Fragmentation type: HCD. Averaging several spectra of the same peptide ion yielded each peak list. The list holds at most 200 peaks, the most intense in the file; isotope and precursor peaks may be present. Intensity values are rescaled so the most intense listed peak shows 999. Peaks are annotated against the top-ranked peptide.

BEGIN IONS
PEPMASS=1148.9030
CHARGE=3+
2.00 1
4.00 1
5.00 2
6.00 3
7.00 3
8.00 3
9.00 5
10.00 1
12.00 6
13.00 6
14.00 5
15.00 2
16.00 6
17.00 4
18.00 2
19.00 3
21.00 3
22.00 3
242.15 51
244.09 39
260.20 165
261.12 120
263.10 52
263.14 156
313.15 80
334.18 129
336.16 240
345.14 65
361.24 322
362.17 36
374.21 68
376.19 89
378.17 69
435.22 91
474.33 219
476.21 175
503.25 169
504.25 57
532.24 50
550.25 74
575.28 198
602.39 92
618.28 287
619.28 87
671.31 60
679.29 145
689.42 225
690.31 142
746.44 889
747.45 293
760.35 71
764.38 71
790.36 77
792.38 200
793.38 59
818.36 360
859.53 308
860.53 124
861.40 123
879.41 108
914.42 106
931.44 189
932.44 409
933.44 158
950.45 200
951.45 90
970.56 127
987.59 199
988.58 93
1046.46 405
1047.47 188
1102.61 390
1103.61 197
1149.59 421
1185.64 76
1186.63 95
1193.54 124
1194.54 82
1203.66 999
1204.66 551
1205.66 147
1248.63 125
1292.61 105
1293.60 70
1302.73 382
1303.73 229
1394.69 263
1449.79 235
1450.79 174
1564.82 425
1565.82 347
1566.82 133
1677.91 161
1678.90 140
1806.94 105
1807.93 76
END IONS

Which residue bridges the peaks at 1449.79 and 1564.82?
Between the peaks lies a gap of 115.03, matching aspartate (D), for which the residue mass is 115.03.

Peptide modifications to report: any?
No.

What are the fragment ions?
ion	m/z
y2 +LK	260.20
y3 +T	361.24
y4 +L	474.33
y5 +Q	602.39
y6 +S	689.42
y7 +G	746.44
y8 +L	859.53
y9 +Q	987.59
y10 +D	1102.61
y11 +T	1203.66
y12 +V	1302.73
y13 +F	1449.79
y14 +D	1564.82
y15 +I	1677.91
y16 +E	1806.94
b3 +TAY	336.16
b4 +V	435.22
b5 +D	550.25
b6 +E	679.29
b7 +L	792.38
b8 +S	879.41
b9 +A	950.45
y9-NH3	970.56
y11-H2O	1185.64
y11-NH3	1186.63
b5-H2O	532.24
b8-H2O	861.40
b9-H2O	932.44
a7	764.38
internal QL	242.15
internal DQ	244.09
internal PY	261.12
internal DF	263.10
internal YV	263.14
internal AYV	334.18
internal TDQ	345.14
internal DFV	362.17
internal PYL	374.21
internal IDF	376.19
internal YVD	378.17
internal PYLE	503.25
internal PYLED	618.28
internal PYLE isotope	504.25
internal PYLED isotope	619.28
y7 isotope	747.45
b7 isotope	793.38
y8 isotope	860.53
b9-H2O isotope	933.44
b9 isotope	951.45
y9 isotope	988.58
y10 isotope	1103.61
y11 isotope	1204.66
y11 2nd isotope	1205.66
y12 isotope	1303.73
y13 isotope	1450.79
y14 isotope	1565.82
y14 2nd isotope	1566.82
y15 isotope	1678.90
y16 isotope	1807.93

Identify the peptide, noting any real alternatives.
TAYVDELSAPYLEDAEIDFVTDQLGSQLTLK, probability 0.99